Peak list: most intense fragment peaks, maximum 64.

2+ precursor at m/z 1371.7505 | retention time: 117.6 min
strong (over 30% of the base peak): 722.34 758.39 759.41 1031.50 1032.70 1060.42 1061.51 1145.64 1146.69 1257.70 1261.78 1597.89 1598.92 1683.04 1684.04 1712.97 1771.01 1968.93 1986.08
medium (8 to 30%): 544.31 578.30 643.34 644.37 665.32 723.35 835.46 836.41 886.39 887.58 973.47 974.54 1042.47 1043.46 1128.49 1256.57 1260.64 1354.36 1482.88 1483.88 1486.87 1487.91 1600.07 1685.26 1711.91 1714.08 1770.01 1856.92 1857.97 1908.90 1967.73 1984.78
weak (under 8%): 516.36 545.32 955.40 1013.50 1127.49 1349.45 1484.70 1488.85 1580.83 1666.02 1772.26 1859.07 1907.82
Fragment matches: 578.30 y3; 665.32 y4; 722.34 y5; 835.46 y6; 1031.50 y8; 1145.64 y9; 1260.64 y10; 1486.87 y12; 1683.04 y14; 1770.01 y15; 1856.92 y16; 544.31 b2; 643.34 b3; 758.39 b4; 886.39 b5; 973.47 b6; 1060.42 b7; 1256.57 b9; 1482.88 b11; 1597.89 b12; 1711.91 b13; 1907.82 b15; 1013.50 y8-18; 1127.49 y9-18; 1666.02 y14-17; 955.40 b6-18; 1042.47 b7-18; 1580.83 b12-17; 516.36 a2; 545.32 b2 13C; 644.37 b3 13C; 723.35 y5 13C; 759.41 b4 13C; 836.41 y6 13C; 887.58 b5 13C; 974.54 b6 13C; 1061.51 b7 13C; 1146.69 y9 13C
Call: [TMT6plex]-QWVDQSSPVLLDNPVLGSMAK[TMT6plex] (99%)
Theoretical neutral mass: 2741.4828 Da; Explained intensity: 58%; Bond coverage: 14 of 20; Protein's organism: Mus musculus; Measured neutral mass: 2741.486 Da; Order not fixed by the main ion series: Q1-W2, P8-V9, P14-V15, M19-K21

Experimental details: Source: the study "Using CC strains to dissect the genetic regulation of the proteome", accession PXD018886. Source species: Mus musculus. Liver proteomes from male and female mice of 58 Collaborative Cross inbred strains were profiled to study genetic and sex regulation of protein abundance and map protein QTLs. Samples were multiplexed in twelve TMT11plex sets with a pooled reference channel, each fractionated before LC-MS/MS. Experimental condition: material: liver; strain: Collaborative Cross inbred strains (mixed); mixed: 10 Collaborative Cross mice of both sexes plus pooled reference channel. Proteins were proteolysed with trypsin. These are CID spectra acquired on Orbitrap Fusion Lumos. Fragment m/z values are accurate only to about 0.5.